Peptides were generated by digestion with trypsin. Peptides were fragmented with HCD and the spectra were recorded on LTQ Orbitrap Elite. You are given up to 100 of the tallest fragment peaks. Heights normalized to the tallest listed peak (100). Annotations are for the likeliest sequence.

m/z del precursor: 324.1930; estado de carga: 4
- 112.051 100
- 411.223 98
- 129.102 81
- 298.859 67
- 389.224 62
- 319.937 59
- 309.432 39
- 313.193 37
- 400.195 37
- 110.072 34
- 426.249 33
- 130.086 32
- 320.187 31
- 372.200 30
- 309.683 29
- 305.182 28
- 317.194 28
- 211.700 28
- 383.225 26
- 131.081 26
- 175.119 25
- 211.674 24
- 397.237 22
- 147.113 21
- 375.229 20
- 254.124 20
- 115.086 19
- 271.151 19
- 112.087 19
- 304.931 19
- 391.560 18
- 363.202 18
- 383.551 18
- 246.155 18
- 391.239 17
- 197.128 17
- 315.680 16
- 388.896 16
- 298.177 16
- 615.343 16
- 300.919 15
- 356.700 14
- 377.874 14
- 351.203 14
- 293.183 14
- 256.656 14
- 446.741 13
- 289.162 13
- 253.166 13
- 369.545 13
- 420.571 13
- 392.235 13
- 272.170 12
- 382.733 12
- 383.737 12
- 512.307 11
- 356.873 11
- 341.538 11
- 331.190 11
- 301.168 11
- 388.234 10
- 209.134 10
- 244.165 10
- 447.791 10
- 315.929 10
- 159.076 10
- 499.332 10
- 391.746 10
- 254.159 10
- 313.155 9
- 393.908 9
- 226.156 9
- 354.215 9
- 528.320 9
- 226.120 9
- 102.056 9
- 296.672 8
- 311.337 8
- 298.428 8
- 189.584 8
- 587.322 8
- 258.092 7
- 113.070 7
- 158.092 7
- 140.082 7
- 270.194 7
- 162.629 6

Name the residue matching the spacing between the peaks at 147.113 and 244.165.
Subtraction gives 97.052, which matches the residue mass of proline (P) (97.053).

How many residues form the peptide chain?
Number of residues: 10.

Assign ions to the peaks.
147.113: y1
244.165: y2
528.320: y4
313.193: y5^2+
209.134: y5^3+
391.239: y6^2+
447.791: y7^2+
298.859: y7^3+
512.307: y8^2+
256.656: y8^4+
393.908: y9^3+
271.151: b2
400.195: b3
383.225: b9^3+
129.102: y1-H2O
130.086: y1-NH3
226.156: y2-H2O
382.733: y6-NH3^2+
254.124: b2-NH3
372.200: a3
319.937: p-NH3^4+
102.056: Imm-E
112.087: Imm-R-NH3
320.187: p-NH3^4+ 13C

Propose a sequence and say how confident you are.
  NRELRPQRPK 99%